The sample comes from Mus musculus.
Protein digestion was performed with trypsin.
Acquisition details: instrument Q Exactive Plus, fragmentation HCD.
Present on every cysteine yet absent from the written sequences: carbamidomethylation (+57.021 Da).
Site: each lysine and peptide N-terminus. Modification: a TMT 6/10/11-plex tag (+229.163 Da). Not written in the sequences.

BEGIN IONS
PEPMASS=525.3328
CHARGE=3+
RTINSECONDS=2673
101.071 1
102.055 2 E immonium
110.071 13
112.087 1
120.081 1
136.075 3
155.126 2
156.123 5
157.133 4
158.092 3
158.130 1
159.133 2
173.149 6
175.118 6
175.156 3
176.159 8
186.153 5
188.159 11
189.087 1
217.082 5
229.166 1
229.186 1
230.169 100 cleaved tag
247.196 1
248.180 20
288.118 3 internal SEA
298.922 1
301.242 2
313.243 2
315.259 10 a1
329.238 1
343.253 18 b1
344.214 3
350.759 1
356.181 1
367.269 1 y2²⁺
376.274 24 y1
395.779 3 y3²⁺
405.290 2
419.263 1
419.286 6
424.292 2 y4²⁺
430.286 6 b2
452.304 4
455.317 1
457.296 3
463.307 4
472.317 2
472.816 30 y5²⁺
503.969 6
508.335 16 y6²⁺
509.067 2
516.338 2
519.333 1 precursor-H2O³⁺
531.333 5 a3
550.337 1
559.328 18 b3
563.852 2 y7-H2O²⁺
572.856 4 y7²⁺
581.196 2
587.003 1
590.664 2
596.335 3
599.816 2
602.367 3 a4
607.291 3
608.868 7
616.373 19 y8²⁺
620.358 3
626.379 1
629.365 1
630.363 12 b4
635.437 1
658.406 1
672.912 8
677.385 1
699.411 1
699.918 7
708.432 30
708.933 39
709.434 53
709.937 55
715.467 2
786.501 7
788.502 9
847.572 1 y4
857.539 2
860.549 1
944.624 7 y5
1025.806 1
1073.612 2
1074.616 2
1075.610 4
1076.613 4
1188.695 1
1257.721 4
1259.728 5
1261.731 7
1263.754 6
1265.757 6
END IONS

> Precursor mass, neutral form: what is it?
It is 1572.977 Da, since (m/z − 1.00728) × 3 gives that value.

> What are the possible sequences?
LSEAPGGKK
Confidence: 0.99

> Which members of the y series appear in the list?
y1, y2, y3, y4, y5, y6, y7 and y8.

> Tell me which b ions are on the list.
b1, b2, b3 and b4.

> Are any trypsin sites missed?
Missed cleavages: 1; C-terminal to K8.